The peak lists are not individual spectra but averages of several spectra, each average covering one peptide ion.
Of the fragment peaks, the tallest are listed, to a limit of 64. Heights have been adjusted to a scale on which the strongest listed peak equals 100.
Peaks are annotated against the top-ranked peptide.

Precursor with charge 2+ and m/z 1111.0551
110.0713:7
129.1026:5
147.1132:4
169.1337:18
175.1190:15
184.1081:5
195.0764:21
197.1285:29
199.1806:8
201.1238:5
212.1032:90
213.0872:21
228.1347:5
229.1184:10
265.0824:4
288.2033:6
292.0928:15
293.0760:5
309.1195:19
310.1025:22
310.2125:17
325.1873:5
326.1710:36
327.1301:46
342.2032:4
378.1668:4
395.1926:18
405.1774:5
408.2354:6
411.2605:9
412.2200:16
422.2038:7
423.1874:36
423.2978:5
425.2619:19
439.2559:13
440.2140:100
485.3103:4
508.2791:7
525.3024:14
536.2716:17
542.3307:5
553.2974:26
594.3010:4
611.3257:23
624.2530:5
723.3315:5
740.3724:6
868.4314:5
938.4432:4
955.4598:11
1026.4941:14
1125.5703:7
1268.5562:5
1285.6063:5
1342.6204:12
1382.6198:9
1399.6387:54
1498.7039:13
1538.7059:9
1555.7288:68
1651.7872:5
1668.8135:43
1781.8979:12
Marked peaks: 175.1190 [y1]; 288.2033 [y2]; 425.2619 [y3]; 611.3257 [y5]; 740.3724 [y6]; 868.4314 [y7]; 955.4598 [y8]; 1026.4941 [y9]; 1125.5703 [y10]; 1285.6063 [y11]; 1342.6204 [y12]; 1399.6387 [y13]; 1498.7039 [y14]; 1555.7288 [y15]; 1668.8135 [y16]; 1781.8979 [y17]; 212.1032 [b2]; 327.1301 [b3]; 440.2140 [b4]; 553.2974 [b5]; 408.2354 [y3-NH3]; 594.3010 [y5-NH3]; 1382.6198 [y13-NH3]; 1538.7059 [y15-NH3]; 1651.7872 [y16-NH3]; 195.0764 [b2-NH3]; 309.1195 [b3-H2O]; 310.1025 [b3-NH3]; 422.2038 [b4-H2O]; 423.1874 [b4-NH3]; 536.2716 [b5-NH3]; 184.1081 [a2]; 412.2200 [a4]; 525.3024 [a5]; 201.1238 [internal DL-CO]; 213.0872 [internal PD]; 229.1184 [internal DL]; 326.1710 [internal PDL]; 342.2032 [internal DLI]; 439.2559 [internal PDLI]; 110.0713 [imm. H]
Peptide candidates:
#1 NPDLIIGVGGC(+57.02)VASQEGEHIR - almost certain
Modifications: carbamidomethylation on C11
Bonds covered: 18 of 20
Protein's organism: Escherichia coli
Stretches of unproven order: N1-P2, G17-E18

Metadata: Species of origin: Escherichia coli. Acquired with HCD fragmentation.